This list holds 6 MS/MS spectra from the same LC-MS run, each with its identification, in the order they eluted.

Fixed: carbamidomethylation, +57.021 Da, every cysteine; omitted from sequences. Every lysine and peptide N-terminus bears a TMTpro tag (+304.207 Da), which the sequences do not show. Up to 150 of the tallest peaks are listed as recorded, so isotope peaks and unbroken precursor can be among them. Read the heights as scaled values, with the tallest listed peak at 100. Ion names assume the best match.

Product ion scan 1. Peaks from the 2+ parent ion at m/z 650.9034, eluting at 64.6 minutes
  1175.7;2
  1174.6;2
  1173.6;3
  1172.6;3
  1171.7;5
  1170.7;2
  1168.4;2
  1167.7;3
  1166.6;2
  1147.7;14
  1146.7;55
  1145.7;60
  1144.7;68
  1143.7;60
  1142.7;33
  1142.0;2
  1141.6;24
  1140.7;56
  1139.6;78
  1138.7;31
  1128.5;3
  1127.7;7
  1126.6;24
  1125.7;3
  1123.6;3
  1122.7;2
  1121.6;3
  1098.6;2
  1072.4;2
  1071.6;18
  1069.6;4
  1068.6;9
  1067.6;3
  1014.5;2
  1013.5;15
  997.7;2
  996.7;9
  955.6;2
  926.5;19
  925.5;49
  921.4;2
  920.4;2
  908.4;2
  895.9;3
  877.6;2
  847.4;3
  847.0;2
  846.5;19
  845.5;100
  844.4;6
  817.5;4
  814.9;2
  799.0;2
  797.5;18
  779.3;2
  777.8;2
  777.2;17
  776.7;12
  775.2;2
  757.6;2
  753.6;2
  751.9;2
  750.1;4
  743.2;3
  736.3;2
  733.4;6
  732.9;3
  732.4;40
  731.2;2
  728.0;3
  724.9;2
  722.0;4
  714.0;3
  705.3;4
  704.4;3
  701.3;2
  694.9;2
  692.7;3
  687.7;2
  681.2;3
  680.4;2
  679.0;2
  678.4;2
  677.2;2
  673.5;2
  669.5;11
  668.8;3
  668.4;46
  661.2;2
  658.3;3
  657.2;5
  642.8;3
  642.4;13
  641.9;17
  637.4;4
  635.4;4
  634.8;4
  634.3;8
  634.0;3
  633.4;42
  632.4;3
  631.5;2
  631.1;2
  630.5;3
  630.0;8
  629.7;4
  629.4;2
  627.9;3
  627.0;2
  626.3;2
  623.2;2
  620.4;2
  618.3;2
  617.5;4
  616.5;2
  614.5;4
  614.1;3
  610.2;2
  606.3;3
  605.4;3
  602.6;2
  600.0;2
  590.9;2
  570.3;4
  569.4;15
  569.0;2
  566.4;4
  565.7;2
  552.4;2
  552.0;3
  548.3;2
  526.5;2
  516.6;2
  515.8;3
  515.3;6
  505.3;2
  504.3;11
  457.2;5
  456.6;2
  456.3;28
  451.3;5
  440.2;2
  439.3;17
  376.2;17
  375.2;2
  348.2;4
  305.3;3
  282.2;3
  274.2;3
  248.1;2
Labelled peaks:
456.3  y(4)
569.4  y(5) +L
668.4  y(6) +V
797.5  y(7) +E
925.5  y(8) +Q
376.2  b(1) +A
504.3  b(2) +Q
633.4  b(3) +E
732.4  b(4) +V
845.5  b(5) +L
1013.5  b(7) +PA
1126.6  b(8) +I
439.3  y(4)-NH3
348.2  a(1)
605.4  a(3)
641.9  precursor-H2O++
440.2  y(4)-NH3 13C
505.3  b(2) 13C
570.3  y(5) 13C
846.5  b(5) 13C
926.5  y(8) 13C
1014.5  b(7) 13C
1127.7  b(8) 13C
Peptide call: AQEVLPAIR
Probability correct: 0.99
Also possible: none found

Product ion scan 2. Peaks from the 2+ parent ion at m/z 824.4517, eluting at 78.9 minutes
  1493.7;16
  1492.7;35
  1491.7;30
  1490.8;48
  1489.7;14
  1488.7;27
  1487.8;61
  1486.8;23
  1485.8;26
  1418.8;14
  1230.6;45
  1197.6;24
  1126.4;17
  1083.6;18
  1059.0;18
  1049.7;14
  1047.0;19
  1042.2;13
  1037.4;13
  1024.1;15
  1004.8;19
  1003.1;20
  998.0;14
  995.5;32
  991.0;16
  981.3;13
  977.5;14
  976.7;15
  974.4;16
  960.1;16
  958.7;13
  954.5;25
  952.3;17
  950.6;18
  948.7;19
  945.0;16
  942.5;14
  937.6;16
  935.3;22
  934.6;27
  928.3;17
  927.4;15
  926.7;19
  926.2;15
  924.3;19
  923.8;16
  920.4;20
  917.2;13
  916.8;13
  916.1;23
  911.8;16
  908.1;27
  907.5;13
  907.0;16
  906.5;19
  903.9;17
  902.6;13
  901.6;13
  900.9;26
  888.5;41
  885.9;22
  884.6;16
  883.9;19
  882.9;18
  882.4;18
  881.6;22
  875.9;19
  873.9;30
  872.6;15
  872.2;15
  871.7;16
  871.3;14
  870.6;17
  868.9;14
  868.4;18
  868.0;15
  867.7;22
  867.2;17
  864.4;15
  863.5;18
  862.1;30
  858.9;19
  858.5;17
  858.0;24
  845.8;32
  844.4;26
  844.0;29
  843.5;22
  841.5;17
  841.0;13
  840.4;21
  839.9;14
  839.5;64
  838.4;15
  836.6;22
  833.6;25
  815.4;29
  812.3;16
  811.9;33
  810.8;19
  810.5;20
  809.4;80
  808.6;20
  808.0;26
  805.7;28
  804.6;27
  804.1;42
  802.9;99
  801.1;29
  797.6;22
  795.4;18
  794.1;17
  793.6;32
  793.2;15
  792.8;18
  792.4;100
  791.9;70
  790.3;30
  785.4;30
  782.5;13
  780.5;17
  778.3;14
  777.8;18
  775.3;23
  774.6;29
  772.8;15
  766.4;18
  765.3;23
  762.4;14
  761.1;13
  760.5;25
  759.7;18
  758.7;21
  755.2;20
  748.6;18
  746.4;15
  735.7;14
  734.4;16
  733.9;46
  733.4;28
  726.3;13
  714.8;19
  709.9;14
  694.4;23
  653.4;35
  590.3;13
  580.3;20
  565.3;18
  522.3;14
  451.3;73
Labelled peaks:
451.3  y(1) +K
522.3  y(2) +A
653.4  y(3) +M
782.5  y(4) +E
839.5  y(5) +G
954.5  y(6) +D
1083.6  y(7) +E
1230.6  y(8) +F
565.3  b(2) +LF
694.4  b(3) +E
809.4  b(4) +D
995.5  b(6) +GE
1197.6  b(8) +MA
815.4  precursor-H2O++
810.5  b(4) 13C
Peptide call: LFEDGEMAK
Probability correct: 0.99
Also possible: none found

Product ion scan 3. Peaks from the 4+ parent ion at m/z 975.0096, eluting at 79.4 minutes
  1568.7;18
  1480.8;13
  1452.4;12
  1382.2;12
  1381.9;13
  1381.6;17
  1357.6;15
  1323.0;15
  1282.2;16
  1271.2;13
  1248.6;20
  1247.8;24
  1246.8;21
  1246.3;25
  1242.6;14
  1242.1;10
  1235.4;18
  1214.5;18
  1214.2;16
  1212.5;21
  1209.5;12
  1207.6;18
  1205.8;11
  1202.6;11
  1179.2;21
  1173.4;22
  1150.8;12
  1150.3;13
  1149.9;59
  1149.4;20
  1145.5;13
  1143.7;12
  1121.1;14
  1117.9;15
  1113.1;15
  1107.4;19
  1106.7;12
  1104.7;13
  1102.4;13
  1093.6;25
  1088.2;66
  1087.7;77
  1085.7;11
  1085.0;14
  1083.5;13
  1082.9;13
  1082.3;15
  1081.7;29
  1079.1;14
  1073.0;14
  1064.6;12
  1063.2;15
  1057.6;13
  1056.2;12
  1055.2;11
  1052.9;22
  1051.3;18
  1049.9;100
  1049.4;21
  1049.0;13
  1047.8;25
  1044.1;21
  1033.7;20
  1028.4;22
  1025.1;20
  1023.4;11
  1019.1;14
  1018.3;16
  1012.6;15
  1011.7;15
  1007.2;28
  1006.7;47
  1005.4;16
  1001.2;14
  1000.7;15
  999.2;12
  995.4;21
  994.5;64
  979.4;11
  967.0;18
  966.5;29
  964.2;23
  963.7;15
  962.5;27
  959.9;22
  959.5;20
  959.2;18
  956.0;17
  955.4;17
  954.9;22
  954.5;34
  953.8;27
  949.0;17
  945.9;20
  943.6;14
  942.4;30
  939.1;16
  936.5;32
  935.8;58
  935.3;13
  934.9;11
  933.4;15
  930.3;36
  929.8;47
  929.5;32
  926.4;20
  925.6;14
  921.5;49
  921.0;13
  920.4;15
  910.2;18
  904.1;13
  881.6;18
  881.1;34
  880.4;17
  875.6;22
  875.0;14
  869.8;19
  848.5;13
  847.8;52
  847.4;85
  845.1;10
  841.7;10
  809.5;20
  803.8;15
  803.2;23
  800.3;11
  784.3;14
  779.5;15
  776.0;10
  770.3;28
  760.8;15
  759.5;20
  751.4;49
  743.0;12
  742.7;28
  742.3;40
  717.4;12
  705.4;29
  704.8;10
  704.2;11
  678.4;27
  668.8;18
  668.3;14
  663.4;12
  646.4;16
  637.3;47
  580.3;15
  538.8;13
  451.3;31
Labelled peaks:
451.3  y(1) +K
580.3  y(2) +E
637.3  y(3) +G
751.4  y(4) +N
880.4  y(5) +E
994.5  y(6) +N
1093.6  y(7) +V
1357.6  y(9) +TY
663.4  b(4)
1012.6  b(7) +FDS
1113.1  b(15)++
742.3  b(15)+++
847.4  b(18)+++ +TVD
881.1  b(19)+++ +T
935.8  b(20)+++ +Y
1452.4  b(21)++ +V
1006.7  b(22)+++ +N
1049.9  b(23)+++ +E
1087.7  b(24)+++ +N
1149.9  b(26)+++ +GE
995.4  y(6) 13C
Peptide call: SVTAFDSAHDTEKNLTVDTYVNENGEK
Probability correct: 0.99
Also possible: none found

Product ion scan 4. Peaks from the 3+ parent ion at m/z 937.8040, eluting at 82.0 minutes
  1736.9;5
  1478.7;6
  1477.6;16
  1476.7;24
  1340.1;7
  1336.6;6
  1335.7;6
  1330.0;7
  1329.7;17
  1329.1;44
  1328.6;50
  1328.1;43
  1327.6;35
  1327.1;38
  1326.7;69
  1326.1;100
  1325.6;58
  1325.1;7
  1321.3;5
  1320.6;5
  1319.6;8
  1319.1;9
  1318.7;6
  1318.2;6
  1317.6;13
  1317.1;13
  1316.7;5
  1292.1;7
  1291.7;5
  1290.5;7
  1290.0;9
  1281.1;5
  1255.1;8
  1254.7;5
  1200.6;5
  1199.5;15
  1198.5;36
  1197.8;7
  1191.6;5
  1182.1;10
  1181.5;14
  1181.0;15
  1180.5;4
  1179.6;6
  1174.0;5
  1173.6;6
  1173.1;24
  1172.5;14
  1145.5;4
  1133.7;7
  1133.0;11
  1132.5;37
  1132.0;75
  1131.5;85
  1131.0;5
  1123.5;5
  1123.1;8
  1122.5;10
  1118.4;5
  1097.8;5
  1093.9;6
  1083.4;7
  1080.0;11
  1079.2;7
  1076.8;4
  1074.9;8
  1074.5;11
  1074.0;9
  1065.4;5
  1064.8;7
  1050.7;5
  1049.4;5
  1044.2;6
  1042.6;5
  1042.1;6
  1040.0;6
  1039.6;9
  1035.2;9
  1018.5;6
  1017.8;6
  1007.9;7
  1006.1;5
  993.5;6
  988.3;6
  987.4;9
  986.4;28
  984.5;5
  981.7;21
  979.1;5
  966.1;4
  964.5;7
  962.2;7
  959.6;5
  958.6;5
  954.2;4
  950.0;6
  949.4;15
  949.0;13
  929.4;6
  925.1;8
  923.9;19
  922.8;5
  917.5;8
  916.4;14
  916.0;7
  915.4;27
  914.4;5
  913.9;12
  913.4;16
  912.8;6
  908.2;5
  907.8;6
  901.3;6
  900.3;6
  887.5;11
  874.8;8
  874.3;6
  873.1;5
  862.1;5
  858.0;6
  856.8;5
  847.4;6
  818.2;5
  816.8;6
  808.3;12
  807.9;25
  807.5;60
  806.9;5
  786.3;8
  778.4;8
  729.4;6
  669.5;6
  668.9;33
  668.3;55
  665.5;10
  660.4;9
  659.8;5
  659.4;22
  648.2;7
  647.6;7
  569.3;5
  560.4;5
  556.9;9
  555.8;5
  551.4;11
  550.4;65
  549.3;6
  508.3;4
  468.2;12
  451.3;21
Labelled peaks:
451.3  y(1) +K
550.4  y(2) +V
665.5  y(3) +D
778.4  y(4) +L
964.5  y(5) +W
1179.6  y(7) +SQ
1335.7  y(8) +R
668.3  y(8)++
807.5  y(10)++ +YD
913.4  y(12)++ +PD
949.4  y(13)++ +A
1042.1  y(15)++ +GE
468.2  b(1) +Y
569.3  b(2) +T
729.4  b(3) +C
786.3  b(4) +G
915.4  b(5) +E
986.4  b(6) +A
1083.4  b(7) +P
1198.5  b(8) +D
1476.7  b(10) +YD
816.8  b(11)++ +R
1074.0  b(15)++
1131.5  b(16)++ +D
1181.0  b(17)++ +V
1122.5  y(16)++ or b(16)-H2O++
551.4  y(2) 13C
987.4  b(6) 13C
1199.5  b(8) 13C
1336.6  y(8) 13C
1477.6  b(10) 13C
Peptide call: YTCGEAPDYDRSQWLDVK
Probability correct: 0.99
Also possible: none found

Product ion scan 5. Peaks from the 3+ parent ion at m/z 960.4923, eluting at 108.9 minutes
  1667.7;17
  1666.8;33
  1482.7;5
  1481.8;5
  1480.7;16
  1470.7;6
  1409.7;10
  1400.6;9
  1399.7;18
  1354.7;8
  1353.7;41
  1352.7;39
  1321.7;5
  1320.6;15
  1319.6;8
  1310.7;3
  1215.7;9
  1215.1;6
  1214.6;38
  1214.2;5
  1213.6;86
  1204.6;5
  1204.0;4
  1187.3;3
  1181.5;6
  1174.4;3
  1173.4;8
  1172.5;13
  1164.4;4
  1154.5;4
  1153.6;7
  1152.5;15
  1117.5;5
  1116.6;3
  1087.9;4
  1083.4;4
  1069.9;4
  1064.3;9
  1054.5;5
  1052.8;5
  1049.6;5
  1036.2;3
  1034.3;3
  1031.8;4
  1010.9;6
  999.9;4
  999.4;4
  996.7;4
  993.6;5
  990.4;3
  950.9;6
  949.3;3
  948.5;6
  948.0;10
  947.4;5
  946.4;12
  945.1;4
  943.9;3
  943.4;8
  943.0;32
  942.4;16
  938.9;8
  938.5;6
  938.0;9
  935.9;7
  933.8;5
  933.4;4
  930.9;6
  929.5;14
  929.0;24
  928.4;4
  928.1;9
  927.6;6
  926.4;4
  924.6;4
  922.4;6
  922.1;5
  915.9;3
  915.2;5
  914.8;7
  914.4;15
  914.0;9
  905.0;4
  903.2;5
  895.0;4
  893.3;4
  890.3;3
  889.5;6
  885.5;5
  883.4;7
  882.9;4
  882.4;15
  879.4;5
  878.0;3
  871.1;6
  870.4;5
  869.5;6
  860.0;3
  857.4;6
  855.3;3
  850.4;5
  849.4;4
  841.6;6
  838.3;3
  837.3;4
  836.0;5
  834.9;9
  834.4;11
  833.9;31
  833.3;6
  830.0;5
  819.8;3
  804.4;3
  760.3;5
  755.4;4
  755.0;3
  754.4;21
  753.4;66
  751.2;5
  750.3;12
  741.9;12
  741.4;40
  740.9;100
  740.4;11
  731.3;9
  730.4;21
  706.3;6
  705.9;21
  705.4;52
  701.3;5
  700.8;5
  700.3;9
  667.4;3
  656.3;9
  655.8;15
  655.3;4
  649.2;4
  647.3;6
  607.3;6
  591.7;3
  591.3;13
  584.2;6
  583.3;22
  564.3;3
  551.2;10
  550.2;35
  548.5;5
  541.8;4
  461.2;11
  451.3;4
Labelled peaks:
656.3  y(6)
753.4  y(7) +P
1116.6  y(10) +YAE
1213.6  y(11) +P
1399.7  y(12) +W
700.3  y(12)++
1470.7  y(13) +A
591.3  b(4)
1181.5  b(10)
1310.7  b(11) +E
655.8  b(11)++
1409.7  b(12) +V
705.4  b(12)++
1480.7  b(13) +A
740.9  b(13)++
1666.8  b(14) +W
833.9  b(14)++
882.4  y(8) or b(7)
754.4  y(7) 13C
1400.6  y(12) 13C
1481.8  b(13) 13C
1667.7  b(14) 13C
Peptide call: AAGSSGFEAVEVAWPYAEPPEALAR
Probability correct: 0.90
Also possible: none found

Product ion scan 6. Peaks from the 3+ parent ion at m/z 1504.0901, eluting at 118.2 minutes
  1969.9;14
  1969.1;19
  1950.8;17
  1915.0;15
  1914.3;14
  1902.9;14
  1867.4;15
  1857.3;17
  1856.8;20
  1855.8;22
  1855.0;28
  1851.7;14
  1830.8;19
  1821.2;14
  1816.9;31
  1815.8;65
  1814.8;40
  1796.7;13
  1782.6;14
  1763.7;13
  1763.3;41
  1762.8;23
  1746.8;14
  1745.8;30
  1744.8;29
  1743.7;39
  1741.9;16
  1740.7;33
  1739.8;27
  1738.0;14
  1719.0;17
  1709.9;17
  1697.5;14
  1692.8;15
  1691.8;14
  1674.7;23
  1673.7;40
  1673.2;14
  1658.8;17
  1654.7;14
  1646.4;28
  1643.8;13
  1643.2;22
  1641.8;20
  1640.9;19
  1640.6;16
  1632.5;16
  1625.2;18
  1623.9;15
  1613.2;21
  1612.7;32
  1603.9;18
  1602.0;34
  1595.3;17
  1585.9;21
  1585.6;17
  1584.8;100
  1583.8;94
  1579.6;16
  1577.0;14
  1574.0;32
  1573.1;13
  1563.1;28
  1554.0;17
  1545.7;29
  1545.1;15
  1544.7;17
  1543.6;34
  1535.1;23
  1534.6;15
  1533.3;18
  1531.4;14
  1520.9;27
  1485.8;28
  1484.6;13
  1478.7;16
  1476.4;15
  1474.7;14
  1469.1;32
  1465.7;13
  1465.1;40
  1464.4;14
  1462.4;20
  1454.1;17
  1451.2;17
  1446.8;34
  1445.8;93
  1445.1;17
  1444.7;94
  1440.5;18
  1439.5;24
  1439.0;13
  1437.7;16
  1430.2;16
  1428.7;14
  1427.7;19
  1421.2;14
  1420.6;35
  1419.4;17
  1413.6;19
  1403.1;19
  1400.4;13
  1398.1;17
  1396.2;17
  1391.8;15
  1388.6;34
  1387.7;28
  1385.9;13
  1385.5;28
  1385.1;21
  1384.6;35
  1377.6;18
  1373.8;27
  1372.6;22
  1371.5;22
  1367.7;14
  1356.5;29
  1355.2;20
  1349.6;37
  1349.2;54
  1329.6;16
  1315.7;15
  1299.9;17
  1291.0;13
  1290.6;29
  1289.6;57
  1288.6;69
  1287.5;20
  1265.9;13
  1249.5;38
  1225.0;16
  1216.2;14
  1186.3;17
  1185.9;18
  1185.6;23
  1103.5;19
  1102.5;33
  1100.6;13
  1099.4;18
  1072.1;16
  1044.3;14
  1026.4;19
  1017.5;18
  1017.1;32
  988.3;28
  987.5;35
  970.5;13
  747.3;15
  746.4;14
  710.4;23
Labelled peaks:
710.4  y(3) +CVK
987.5  y(5) +NY
1102.5  y(6) +D
1288.6  y(7) +W
1387.7  y(8) +V
1444.7  y(9) +G
1543.6  y(10) +V
1743.7  y(12) +AE
1814.8  y(13) +A
1464.4  y(24)++
746.4  b(4)
970.5  b(6) +HS
1371.5  b(10)
1583.8  b(12) +LV
1739.8  b(14) +GV
1384.6  b(24)++
1484.6  b(11) or b(26)++
988.3  y(5) 13C
1103.5  y(6) 13C
1289.6  y(7) 13C
1372.6  b(10) 13C
1544.7  y(10) 13C
1584.8  b(12) 13C
1740.7  b(14) 13C
1744.8  y(12) 13C
Peptide call: IQAEHSESGQLVGVDLNTGEPMVAAEVGVWDNYCVK
Probability correct: 0.99
Also possible: none found

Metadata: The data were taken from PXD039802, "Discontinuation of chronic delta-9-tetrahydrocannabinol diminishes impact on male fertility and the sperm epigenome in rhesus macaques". Taxon: Macaca mulatta. The proteins had been digested by trypsin. The instrument used was Orbitrap Fusion. Low-resolution MS/MS; allow 0.5 m/z on fragment masses.